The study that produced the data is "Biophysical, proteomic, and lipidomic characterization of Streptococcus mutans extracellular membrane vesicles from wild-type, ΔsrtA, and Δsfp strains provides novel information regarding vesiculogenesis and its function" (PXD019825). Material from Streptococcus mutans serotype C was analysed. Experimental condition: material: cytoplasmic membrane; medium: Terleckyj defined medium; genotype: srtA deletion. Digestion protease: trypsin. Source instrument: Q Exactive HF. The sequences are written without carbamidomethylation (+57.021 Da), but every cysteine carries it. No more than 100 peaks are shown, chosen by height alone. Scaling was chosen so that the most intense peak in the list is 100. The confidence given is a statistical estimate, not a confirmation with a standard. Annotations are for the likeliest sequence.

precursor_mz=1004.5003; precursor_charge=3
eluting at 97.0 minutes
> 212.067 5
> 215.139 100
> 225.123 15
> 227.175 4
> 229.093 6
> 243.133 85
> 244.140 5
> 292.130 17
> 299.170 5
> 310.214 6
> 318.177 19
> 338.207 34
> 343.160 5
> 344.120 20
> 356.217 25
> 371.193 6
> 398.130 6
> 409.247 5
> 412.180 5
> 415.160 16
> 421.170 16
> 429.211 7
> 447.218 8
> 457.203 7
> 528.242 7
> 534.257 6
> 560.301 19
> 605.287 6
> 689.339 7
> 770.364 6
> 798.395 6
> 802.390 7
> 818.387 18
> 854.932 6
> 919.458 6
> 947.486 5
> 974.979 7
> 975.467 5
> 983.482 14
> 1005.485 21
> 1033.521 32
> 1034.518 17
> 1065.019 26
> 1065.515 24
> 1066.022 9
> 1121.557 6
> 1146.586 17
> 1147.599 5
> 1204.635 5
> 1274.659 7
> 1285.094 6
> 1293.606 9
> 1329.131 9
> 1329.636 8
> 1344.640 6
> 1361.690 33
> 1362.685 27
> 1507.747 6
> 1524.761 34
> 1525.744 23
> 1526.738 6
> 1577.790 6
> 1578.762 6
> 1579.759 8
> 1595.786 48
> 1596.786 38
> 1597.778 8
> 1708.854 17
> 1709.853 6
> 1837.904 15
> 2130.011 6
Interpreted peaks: 215.139 -> a2 | 225.123 -> b2-18 | 227.175 -> int. LL | 229.093 -> int. NN | 243.133 -> b2 | 244.140 -> b2 isotope | 292.130 -> int. YQ | 299.170 -> int. LAN | 318.177 -> y3 | 338.207 -> b3-18 | 343.160 -> int. NDI | 344.120 -> int. NND | 356.217 -> b3 | 371.193 -> int. QEI | 409.247 -> b4-18 | 421.170 -> int. YQE | 429.211 -> y4-18 | 447.218 -> y4 | 457.203 -> int. NNDI | 534.257 -> int. IYQE | 560.301 -> y5 | 689.339 -> y6 | 770.364 -> b7 | 798.395 -> y14(2+) | 818.387 -> y7 | 854.932 -> y15(2+) | 919.458 -> y16(2+) | 974.979 -> y17-17(2+) | 983.482 -> y17(2+) | 1033.521 -> y9 | 1034.518 -> y9 isotope | 1065.019 -> y18(2+) | 1065.515 -> y18(2+) isotope | 1066.022 -> y18(2+) 2nd isotope | 1121.557 -> y19(2+) | 1146.586 -> y10 | 1147.599 -> y10 isotope | 1274.659 -> y11 | 1344.640 -> y12-17 | 1361.690 -> y12 | 1362.685 -> y12 isotope | 1507.747 -> y13-17 | 1524.761 -> y13 | 1577.790 -> y14-18 | 1578.762 -> y14-17 | 1579.759 -> y14-17 isotope | 1595.786 -> y14 | 1596.786 -> y14 isotope | 1597.778 -> y14 2nd isotope | 1708.854 -> y15 | 1709.853 -> y15 isotope | 1837.904 -> y16
Ranking:
* ELLANNDIYQEIAYSQLSKEELENGK [confident, 99%]
Modified residues: none | Chemical formula: C131H207N33O48 | Mass error: +0.6 ppm | Bonds covered: 18 of 25 | Protein: ABC transporter ATP-binding protein (IGS65_003585, A0AAX1K4C0) | Location: 575-600 | Observed mass: 3010.479 Da | Order taken from the database: E1-L2, A4-D7, S18-K19, N24-K26